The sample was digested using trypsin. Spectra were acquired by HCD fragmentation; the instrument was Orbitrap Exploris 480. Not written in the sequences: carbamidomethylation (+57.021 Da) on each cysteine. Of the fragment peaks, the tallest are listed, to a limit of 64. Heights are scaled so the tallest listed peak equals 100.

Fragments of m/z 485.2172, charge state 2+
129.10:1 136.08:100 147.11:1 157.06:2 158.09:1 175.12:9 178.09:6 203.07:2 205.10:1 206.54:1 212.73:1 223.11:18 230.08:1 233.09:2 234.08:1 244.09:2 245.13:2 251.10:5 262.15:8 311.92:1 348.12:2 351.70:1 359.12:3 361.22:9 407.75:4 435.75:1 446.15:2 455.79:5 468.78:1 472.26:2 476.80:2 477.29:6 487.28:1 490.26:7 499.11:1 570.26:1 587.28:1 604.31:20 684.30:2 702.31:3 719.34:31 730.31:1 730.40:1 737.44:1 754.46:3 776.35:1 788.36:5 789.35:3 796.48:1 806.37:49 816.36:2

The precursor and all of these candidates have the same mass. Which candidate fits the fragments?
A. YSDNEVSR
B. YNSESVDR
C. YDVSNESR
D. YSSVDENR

Pick A, YSDNEVSR.

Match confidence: 99%
Identified fragments: {"136.08": "immonium Y", "158.09": "y1-NH3", "175.12": "y1", "203.07": "internal SD", "223.11": "a2", "230.08": "internal DN", "233.09": "b2-H2O", "244.09": "internal NE", "245.13": "y2-NH3", "251.10": "b2", "262.15": "y2", "348.12": "b3-H2O", "359.12": "internal DNE", "361.22": "y3", "446.15": "internal SDNE", "472.26": "y4-H2O", "490.26": "y4", "587.28": "y5-NH3", "604.31": "y5", "702.31": "y6-NH3", "719.34": "y6", "788.36": "y7-H2O", "806.37": "y7"}